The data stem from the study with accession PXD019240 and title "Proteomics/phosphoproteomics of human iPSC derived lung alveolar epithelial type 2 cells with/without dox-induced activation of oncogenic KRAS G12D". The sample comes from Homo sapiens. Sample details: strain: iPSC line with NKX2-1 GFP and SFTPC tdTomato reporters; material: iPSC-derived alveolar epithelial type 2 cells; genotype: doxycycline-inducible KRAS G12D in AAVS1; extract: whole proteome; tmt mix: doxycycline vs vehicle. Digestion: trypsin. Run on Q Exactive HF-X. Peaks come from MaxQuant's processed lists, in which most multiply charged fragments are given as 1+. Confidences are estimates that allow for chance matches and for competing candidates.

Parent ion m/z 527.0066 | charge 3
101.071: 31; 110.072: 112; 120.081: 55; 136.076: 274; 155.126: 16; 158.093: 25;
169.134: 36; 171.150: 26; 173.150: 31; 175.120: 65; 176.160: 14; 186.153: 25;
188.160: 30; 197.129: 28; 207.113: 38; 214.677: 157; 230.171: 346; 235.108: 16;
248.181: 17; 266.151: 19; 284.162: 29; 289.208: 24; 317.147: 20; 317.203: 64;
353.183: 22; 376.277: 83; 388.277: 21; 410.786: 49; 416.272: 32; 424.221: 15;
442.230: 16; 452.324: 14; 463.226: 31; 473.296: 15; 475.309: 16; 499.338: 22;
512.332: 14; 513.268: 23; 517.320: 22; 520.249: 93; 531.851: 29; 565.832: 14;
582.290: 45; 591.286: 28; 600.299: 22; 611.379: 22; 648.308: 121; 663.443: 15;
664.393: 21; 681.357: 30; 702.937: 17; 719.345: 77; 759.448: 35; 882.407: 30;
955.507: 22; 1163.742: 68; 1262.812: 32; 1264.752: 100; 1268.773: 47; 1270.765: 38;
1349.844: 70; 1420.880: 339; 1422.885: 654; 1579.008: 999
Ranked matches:
1. (+229.16)-SVTLESK(+229.16)K(+229.16) - 90%
Elemental formula: C62[13C]12H130N13[15N]3O20 | Error: +1.2 ppm | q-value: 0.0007 | Source protein: Small ribosomal subunit protein uS9m (MRPS9, P82933) | Location: 247-254 | Organism: Homo sapiens | Observed mass: 1577.998 Da
Ion assignments:
230.171  whole tag
289.208  a1
317.203  b1
376.277  y1
388.277  a2
410.786  y3 2+
416.272  b2
475.309  y4 2+
517.320  b3
531.851  y5 2+
759.448  b5
1163.742  y6
1262.812  y7
1579.008  p